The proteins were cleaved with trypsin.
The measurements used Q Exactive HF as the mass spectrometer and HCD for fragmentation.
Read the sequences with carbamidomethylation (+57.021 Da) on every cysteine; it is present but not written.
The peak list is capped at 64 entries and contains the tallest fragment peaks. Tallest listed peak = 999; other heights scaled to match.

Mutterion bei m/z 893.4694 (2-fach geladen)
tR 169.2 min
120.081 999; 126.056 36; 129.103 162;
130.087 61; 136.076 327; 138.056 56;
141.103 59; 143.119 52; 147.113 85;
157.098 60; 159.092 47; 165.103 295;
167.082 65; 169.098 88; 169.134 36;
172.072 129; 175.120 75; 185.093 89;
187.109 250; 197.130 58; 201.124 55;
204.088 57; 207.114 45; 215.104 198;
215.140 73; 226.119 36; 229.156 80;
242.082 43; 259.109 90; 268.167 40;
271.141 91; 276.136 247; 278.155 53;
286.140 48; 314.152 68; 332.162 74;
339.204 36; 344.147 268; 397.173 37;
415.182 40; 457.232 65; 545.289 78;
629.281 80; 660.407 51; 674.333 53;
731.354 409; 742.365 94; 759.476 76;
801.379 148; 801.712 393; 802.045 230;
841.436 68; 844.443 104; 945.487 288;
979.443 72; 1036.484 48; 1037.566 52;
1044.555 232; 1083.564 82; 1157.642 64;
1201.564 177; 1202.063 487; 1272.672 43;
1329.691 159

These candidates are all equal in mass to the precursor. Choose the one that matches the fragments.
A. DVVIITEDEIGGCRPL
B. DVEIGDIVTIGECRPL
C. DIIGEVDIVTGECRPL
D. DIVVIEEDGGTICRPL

B = DVEIGDIVTIGECRPL. Series b and y, matched ions: 3 for A, 16 for B, 6 for C and 2 for D.

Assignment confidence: 0.99
Ions assigned:
a2	187.109
b2	215.104
y2	229.156
int(IGD)	286.140
b3	344.147
int(EIGD)	415.182
b4	457.232
y4	545.289
b6	629.281
y5	674.333
y6	731.354
b7	742.365
b8	841.436
y7	844.443
y8	945.487
b10-H2O	1037.566
y9	1044.555
y10	1157.642
y11	1272.672
y12	1329.691